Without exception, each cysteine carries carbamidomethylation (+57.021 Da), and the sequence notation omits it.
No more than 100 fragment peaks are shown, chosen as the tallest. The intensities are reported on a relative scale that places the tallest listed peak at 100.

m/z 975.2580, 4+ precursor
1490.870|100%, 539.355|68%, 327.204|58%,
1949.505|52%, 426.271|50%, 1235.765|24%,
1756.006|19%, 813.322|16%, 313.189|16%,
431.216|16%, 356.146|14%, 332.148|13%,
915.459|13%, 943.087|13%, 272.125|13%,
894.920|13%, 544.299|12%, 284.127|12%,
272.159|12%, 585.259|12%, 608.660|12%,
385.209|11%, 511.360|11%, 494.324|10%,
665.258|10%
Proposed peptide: ALAAVLLQALDRPASPPAPSGSQQGPEEEAAEALLTETV, possible, 60%
Observed mass: 3897.003 Da
Marked peaks: [(327.204, "b4"), (426.271, "b5"), (539.355, "b6"), (1490.870, "b15"), (1756.006, "b18"), (431.216, "y4-18"), (544.299, "y5-18"), (511.360, "a6"), (1949.505, "precursor^2+"), (272.125, "int(EAA)"), (313.189, "int(LQA)"), (332.148, "int(TET)"), (356.146, "int(PEE)"), (385.209, "int(AEAL)")]

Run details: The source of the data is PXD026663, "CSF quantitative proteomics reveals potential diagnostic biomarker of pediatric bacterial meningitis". The sample analysed here came from Homo sapiens. Sample details: material: cerebrospinal fluid. Digestion was done with trypsin. Mass spectrometer: Q Exactive. Fragment peaks have been charge-reduced to 1+ wherever their charge could be determined.